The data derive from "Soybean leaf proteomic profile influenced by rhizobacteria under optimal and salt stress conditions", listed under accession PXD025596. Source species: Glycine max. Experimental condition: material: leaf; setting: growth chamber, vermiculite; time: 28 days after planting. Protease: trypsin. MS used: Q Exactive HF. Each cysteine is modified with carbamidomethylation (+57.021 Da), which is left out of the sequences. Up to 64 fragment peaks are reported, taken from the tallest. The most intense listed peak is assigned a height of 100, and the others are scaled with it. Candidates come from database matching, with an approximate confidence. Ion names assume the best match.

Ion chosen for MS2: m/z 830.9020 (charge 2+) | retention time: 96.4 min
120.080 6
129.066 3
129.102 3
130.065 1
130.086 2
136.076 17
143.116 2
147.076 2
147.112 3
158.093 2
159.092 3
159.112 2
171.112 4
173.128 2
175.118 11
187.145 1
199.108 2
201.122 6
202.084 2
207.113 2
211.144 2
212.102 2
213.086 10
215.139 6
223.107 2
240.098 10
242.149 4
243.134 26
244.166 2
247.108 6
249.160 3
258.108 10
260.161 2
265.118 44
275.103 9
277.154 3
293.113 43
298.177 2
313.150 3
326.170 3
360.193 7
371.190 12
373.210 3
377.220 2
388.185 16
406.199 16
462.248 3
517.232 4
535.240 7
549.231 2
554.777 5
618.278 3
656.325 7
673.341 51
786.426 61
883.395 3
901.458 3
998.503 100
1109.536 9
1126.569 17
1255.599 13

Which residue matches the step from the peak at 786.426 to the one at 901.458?
The spacing comes out at 115.032. That corresponds to aspartate (D), residue mass 115.027.

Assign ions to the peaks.
136.076 is Y immonium, 158.093 is y1-NH3, 159.092 is W immonium, 175.118 is y1, 211.144 is int. IP, 212.102 is int. PN, 213.086 is int. PD, 215.139 is int. LE-CO, 240.098 is int. EQ-H2O, 243.134 is int. LE, 249.160 is int. YL-CO, 258.108 is int. EQ, 265.118 is a2, 275.103 is b2-H2O, 277.154 is int. YL, 293.113 is b2, 313.150 is int. PNT, 326.170 is int. PDI, 371.190 is int. LEQ, 388.185 is b3-H2O, 406.199 is b3, 462.248 is y3, 517.232 is b4-H2O, 535.240 is b4, 554.777 is y9-H2O²⁺, 656.325 is y5-NH3, 673.341 is y5, 786.426 is y6, 901.458 is y7, 998.503 is y8, 1109.536 is y9-NH3, 1126.569 is y9, 1255.599 is y10

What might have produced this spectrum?
#1 EYLEQPDIPNTWR (99%)

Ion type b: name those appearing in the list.
b2, b3 and b4.

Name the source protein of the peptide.
NADP-dependent oxidoreductase domain-containing protein (LOC100792657, A0A0R0KKR3), residues 129 to 141.